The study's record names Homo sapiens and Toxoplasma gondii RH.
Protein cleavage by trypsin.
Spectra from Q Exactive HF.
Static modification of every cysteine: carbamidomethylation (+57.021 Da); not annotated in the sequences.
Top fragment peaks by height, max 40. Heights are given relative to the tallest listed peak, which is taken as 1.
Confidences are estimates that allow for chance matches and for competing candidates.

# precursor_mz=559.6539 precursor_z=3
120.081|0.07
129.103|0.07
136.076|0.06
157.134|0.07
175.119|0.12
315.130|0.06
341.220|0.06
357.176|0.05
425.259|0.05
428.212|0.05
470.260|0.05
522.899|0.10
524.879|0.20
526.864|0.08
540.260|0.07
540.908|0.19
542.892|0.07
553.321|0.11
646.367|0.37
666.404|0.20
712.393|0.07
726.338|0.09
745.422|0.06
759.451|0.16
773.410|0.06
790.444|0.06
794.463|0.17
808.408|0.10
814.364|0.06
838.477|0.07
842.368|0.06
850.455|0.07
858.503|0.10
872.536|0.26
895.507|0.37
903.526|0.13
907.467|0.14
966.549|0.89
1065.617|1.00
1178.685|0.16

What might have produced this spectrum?
1) ALGEQIVATQLQHLR, 99%

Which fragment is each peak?
175.12 -> y1, 425.26 -> y3, 553.32 -> y4, 666.40 -> y5, 794.46 -> y6, 895.51 -> y7, 966.55 -> y8, 1065.62 -> y9, 157.13 -> a2, 315.13 -> internal GEQ, 341.22 -> internal QIV, 428.21 -> internal LGEQ, 470.26 -> internal EQIV

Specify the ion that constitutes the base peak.
m/z 1065.617 is labelled y9, which refers to the last 9 residues (VATQLQHLR), charge 1+.